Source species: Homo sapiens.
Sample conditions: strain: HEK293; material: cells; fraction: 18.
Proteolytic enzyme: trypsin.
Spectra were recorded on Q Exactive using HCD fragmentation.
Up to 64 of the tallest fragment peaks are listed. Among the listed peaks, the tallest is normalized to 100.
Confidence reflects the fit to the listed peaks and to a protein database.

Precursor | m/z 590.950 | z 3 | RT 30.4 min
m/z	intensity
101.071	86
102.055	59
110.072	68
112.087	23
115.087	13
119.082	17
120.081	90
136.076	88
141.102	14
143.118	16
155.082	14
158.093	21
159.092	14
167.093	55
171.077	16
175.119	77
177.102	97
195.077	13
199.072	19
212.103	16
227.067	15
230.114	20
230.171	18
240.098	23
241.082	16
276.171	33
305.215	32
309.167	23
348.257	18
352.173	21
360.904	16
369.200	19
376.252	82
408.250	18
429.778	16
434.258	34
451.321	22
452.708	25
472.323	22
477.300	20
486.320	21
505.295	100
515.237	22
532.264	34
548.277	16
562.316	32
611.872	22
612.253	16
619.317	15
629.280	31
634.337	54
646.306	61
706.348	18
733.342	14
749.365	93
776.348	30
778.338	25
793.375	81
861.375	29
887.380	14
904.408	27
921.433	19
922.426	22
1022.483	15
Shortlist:
  (+304.21)-AEEDTQFNYH(+57.02)R (90%)
Mods: a TMTpro tag on the N-terminus and carbamidomethylation on H10; Calculated monoisotopic mass: 1769.8294 Da; Backbone bonds with an ion: 10 of 10; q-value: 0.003; Source protein: Structural maintenance of chromosomes protein 1A (SMC1A, Q14683); Taxon: Homo sapiens; Precursor neutral mass: 1769.828 Da; Residues the ladder does not order: none
Assignments: 101.071 Q immonium; 102.055 E immonium; 110.072 H immonium; 112.087 R-NH3 immonium; 120.081 F immonium; 136.076 Y immonium; 158.093 y(1)-NH3; 175.119 y(1); 212.103 int. TQ-H2O; 230.114 int. TQ; 305.215 cleaved tag; 348.257 a(1); 352.173 y(2)-NH3; 369.200 y(2); 376.252 b(1); 452.708 y(6)-NH3^2; 477.300 a(2); 505.295 b(2); 515.237 y(3)-NH3; 532.264 y(3); 629.280 y(4)-NH3; 634.337 b(3); 646.306 y(4); 749.365 b(4); 776.348 y(5)-NH3; 793.375 y(5); 904.408 y(6)-NH3; 921.433 y(6); 1022.483 y(7)